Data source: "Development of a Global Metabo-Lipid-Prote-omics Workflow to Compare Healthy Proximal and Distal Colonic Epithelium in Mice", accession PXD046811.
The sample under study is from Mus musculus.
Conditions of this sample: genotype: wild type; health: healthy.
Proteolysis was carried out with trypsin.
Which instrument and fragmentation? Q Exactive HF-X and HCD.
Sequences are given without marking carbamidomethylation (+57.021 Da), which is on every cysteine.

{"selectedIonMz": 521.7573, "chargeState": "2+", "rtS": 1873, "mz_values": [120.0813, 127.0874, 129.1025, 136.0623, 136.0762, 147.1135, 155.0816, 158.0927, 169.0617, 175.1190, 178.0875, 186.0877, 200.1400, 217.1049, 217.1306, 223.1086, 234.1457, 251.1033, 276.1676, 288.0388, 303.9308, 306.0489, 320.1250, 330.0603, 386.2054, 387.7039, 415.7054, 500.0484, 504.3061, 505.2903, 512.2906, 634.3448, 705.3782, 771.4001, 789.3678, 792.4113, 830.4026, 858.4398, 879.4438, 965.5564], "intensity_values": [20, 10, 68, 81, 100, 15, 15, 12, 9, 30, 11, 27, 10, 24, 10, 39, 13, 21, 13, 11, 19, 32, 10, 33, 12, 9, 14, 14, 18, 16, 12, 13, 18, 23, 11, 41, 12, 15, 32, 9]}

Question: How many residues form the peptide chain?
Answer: It has 10 residues.

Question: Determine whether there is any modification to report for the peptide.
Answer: None to report.

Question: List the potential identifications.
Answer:
1. YSSASEAISK (confidence 99%)

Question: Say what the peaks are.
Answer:
- y1-H2O, 129.1025
- Imm-Y, 136.0762
- y1, 147.1135
- a2, 223.1086
- y2, 234.1457
- b2, 251.1033
- b3-H2O, 320.1250
- y8-H2O^2, 387.7039
- y6, 634.3448
- y7, 705.3782
- y8, 792.4113
- y9, 879.4438

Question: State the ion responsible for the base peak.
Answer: Peak at m/z 136.0762, assigned Imm-Y: the immonium ion of tyrosine.

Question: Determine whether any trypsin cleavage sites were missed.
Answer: None present.

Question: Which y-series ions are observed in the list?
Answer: y1, y2, y6, y7, y8 and y9.